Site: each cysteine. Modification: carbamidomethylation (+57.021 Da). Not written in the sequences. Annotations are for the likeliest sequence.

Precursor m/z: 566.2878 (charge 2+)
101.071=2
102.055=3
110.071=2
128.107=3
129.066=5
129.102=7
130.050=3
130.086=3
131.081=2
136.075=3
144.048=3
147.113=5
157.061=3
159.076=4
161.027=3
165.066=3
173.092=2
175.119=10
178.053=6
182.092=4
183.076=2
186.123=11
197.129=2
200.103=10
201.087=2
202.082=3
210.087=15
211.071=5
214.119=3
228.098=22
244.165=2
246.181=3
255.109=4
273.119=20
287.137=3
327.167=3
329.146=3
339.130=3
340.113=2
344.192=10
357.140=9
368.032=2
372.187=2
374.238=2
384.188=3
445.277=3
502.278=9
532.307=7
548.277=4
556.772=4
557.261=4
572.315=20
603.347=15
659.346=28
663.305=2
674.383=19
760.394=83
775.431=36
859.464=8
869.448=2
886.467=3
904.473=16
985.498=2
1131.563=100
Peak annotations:
m/z 131.081: a2
m/z 159.076: b2
m/z 175.119: y1
m/z 255.109: b3-H2O
m/z 273.119: b3
m/z 344.192: a4
m/z 372.187: b4
m/z 572.315: y5
m/z 659.346: y6
m/z 760.394: y7
m/z 859.464: y8
Putative peptide: ASNVTSPSNVR (prob. 90%)
Mods: none; Chemical formula: C45H78N16O18; Monoisotopic mass: 1130.5680 Da; Matched intensity: 33%; Cleavages seen: 6 of 10; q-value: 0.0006; Precursor neutral mass: 1130.561 Da; Residues the ladder does not order: A1-S2, P7-V10

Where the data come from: organism=Nicotiana benthamiana. The sample: material: leaf nuclear fractions and isolated Cajal bodies; extract: fluorescence-activated sorted nuclei and particles, crosslink reversed; method: label-free, Orbitrap Exploris 480, top20 HCD; pooled peak list. Proteolysis: trypsin. These are deconvoluted peaks, so an ion of higher charge, the precursor included, can appear at its 1+ m/z.